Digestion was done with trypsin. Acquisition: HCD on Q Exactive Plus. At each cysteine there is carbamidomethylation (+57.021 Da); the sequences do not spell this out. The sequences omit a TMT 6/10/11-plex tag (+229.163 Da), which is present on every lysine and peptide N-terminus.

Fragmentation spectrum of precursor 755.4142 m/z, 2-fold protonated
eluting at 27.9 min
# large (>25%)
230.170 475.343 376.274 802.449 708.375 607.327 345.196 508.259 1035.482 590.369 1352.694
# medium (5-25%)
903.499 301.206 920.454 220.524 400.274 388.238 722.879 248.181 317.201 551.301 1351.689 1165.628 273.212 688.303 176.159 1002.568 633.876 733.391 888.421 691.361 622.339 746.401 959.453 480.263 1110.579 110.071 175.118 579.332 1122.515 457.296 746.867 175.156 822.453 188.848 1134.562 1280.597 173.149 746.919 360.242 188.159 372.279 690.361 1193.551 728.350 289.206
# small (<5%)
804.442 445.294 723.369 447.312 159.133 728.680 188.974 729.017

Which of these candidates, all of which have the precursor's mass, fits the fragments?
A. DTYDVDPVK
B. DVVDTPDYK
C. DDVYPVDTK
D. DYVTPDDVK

Choice D, DYVTPDDVK.

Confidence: confident
Peak identities:
m/z 230.170: whole tag
m/z 317.201: a1+
m/z 345.196: b1+
m/z 376.274: y1+
m/z 475.343: y2+
m/z 480.263: a2+
m/z 508.259: b2+
m/z 579.332: a3+
m/z 590.369: y3+
m/z 607.327: b3+
m/z 690.361: b4-H2O+
m/z 708.375: b4+
m/z 746.401: precursor-H2O++
m/z 802.449: y5+
m/z 903.499: y6+
m/z 920.454: b6+
m/z 1002.568: y7+
m/z 1035.482: b7+
m/z 1165.628: y8+